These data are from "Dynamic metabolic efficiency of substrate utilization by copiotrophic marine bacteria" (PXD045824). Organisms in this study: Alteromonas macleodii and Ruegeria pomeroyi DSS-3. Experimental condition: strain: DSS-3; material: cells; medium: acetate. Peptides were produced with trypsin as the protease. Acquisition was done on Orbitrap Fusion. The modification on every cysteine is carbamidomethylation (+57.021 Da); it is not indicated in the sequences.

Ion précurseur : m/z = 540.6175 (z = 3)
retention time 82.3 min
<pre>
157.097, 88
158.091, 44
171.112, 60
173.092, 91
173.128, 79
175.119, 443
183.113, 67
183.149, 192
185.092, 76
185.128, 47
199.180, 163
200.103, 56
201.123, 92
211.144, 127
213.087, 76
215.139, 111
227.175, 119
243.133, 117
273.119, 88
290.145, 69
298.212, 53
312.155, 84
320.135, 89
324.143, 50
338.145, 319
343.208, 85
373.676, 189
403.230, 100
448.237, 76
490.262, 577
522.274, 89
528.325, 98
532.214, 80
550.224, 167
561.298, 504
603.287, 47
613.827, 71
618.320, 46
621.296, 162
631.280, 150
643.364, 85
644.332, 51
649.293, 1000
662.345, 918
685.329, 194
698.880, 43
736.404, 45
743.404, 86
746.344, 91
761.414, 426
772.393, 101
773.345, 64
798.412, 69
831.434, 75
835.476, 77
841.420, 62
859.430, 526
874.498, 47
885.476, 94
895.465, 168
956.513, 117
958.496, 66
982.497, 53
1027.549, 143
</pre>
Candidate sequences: {"EAHPDVPIVTASLDR": 0.99}
Theoretical neutral mass: 1618.8315 Da | Error: -0.5 ppm | Bond coverage: 11 of 14 | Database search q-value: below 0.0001 | Species: Ruegeria pomeroyi | Measured neutral mass: 1618.831 Da
Assigned peaks:
158.09 → y1-17
173.09 → a2
173.13 → internal VT-28
175.12 → y1
183.11 → internal VT-18
183.15 → internal PI-28
185.09 → internal PD-28
201.12 → internal VT
211.14 → internal PI
213.09 → internal PD
273.12 → y2-17
290.15 → y2
312.16 → internal PDV
320.14 → b3-18
338.15 → b3
373.68 → b7^2+
403.23 → y3
490.26 → y4
532.21 → b5-18
550.22 → b5
561.30 → y5
621.30 → a6
631.28 → b6-18
644.33 → y6-18
649.29 → b6
662.35 → y6
743.40 → y7-18
746.34 → b7
761.41 → y7
831.43 → a8
841.42 → b8-18
859.43 → b8
874.50 → y8
958.50 → b9